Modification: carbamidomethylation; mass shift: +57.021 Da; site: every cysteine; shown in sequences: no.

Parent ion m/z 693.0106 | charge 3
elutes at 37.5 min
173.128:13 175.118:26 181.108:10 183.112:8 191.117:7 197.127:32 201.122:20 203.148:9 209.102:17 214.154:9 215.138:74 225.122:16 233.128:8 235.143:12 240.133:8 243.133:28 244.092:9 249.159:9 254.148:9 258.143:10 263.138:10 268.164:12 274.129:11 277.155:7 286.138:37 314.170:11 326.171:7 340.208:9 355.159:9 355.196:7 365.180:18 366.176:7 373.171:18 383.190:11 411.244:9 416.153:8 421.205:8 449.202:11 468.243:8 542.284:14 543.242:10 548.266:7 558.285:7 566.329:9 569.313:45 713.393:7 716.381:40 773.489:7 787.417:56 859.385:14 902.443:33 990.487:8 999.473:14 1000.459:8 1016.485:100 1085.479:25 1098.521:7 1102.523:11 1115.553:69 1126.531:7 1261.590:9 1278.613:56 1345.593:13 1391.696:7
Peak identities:
173.128: int(SL-CO)
181.108: int(AH-CO)
183.112: int(SL-H2O)
201.122: int(SL)
203.148: y1
209.102: int(AH)
215.138: a2
225.122: b2-H2O
235.143: int(YV-CO)
240.133: int(SLG-H2O)
243.133: b2
249.159: int(IY-CO)
258.143: int(SLG)
263.138: int(YV)
277.155: int(IY)
286.138: int(LGD)
314.170: b3
340.208: y2
373.171: int(SLGD)
383.190: b4-H2O
411.244: y3
449.202: int(GDIY)
558.285: y10²⁺
569.313: y5
716.381: y6
787.417: y7
902.443: y8
1016.485: y9
1098.521: y10-NH3
1115.553: y10
1261.590: y11-NH3
1278.613: y11
1391.696: y12
Best candidate: ELASLGDIYVNDAFGTAHR(+28.03) (confidence 85%)
Modified residues: dimethylation on R19; Share of listed intensity explained: 69%; Bonds covered: 13 of 18; Protein match: Phosphoglycerate kinase (pgk, A1E5U7); Location: 131-149; Observed mass: 2076.010 Da

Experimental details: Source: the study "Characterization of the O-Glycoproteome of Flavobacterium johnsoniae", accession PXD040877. Derived from Flavobacterium johnsoniae UW101. Sample conditions: strain: UW101; material: soluble fraction; extract: SDS-PAGE gel bands, trypsin digest. enzyme=trypsin. The mass spectrometer was Orbitrap Fusion Lumos.